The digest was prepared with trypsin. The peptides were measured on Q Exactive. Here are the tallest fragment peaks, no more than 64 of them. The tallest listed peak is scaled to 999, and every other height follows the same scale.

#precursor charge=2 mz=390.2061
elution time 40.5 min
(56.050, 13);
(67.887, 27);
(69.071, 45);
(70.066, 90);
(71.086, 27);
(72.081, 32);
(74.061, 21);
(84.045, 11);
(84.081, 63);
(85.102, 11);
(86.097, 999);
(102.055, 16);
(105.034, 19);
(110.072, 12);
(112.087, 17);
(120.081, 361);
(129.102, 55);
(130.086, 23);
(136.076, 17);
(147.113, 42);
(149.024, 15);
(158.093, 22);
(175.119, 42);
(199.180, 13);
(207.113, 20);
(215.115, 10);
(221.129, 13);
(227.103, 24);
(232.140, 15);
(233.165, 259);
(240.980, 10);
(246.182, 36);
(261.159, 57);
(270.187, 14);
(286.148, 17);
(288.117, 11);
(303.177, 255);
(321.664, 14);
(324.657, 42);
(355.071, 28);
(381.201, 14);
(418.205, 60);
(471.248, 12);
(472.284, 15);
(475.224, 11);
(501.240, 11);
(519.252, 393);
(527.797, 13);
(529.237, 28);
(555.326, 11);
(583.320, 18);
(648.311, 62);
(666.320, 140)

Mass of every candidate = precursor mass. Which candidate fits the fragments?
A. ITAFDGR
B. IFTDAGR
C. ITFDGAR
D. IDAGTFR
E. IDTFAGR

Chosen: B (IFTDAGR). Matched b and y ions: 3 for A, 7 for B, 4 for C, 2 for D and 4 for E.

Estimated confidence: 99%
Annotated peaks:
m/z 86.10: imm L/I
m/z 519.25: y5
m/z 120.08: imm F
m/z 233.17: a2
m/z 303.18: y3
m/z 666.32: y6
m/z 648.31: y6-H2O
m/z 418.21: y4
m/z 261.16: b2
m/z 175.12: y1
m/z 324.66: y6-H2O²⁺
m/z 158.09: y1-NH3
m/z 74.06: imm T
m/z 112.09: imm R-NH3
m/z 286.15: y3-NH3
m/z 232.14: y2
m/z 381.20: precursor-H2O²⁺
m/z 288.12: internal TDA
m/z 501.24: y5-H2O
m/z 215.12: y2-NH3